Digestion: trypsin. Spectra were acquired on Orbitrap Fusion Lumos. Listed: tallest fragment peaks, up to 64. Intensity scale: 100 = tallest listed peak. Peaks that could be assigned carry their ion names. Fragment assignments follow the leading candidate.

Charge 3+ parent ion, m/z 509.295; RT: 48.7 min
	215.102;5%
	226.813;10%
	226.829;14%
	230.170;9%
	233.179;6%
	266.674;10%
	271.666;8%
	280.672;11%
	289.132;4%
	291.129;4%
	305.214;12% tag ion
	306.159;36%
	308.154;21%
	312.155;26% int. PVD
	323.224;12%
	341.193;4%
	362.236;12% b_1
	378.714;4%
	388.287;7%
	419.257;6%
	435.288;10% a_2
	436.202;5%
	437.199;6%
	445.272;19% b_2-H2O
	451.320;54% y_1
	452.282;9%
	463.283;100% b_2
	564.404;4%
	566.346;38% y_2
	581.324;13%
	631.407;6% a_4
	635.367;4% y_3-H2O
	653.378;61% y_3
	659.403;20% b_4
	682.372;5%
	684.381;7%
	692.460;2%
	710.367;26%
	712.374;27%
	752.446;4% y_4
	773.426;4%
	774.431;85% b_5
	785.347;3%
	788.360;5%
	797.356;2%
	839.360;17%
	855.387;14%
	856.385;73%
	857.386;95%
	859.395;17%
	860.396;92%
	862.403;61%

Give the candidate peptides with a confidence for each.
[+304.2071]-GTPVDVSDK[+304.2071]
Est. probability: 0.99

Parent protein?
Putative hydrolase (Bd0978, Q6MP85), residues 55 to 63.

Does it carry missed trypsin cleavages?
The peptide contains none.